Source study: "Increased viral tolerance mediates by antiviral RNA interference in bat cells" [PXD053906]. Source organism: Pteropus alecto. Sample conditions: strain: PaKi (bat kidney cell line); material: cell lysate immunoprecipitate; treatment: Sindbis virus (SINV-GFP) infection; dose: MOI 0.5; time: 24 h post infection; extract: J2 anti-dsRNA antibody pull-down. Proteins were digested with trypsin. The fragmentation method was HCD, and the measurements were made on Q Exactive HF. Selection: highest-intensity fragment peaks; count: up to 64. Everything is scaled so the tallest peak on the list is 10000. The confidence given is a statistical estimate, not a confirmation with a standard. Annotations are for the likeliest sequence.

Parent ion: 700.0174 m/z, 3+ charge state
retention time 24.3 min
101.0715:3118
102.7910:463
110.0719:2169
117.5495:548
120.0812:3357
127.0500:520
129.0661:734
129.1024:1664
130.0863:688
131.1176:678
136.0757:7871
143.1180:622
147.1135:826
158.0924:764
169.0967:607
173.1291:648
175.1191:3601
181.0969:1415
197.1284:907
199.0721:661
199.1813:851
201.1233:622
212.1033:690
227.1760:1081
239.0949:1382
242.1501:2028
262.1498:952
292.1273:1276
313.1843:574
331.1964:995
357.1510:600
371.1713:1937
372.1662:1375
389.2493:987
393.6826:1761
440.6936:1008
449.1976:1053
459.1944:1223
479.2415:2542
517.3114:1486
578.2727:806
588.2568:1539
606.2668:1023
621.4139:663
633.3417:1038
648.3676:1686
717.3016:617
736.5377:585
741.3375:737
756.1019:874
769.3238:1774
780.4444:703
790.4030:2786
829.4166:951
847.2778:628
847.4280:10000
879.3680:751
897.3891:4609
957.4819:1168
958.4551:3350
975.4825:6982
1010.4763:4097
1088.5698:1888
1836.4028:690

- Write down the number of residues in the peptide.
  The peptide has 18 residues.

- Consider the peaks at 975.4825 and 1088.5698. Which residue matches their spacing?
  The peaks are 113.0873 apart, matching leucine or isoleucine (L/I) with residue mass 113.0841.

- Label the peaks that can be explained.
  y1: 175.1191
y3: 389.2493
y4: 517.3114
y7: 790.4030
y8: 847.4280
y9: 975.4825
y10: 1088.5698
b3: 372.1662
b4: 459.1944
b5: 606.2668
b6: 769.3238
b7: 897.3891
b7^2: 449.1976
b8: 1010.4763
y1-NH3: 158.0924
y8-H2O: 829.4166
y9-H2O: 957.4819
y9-NH3: 958.4551
y9-H2O^2: 479.2415
b5-H2O: 588.2568
b7-H2O: 879.3680
a5: 578.2727
a6: 741.3375
internal-LL-CO: 199.1813
internal-LL: 227.1760
internal-QL: 242.1501
internal-YQ: 292.1273
immonium Q: 101.0715
immonium H: 110.0719
immonium F: 120.0812
immonium Y: 136.0757

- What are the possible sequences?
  {"SFHSFYQLLQGGSEQTLR": "secure"}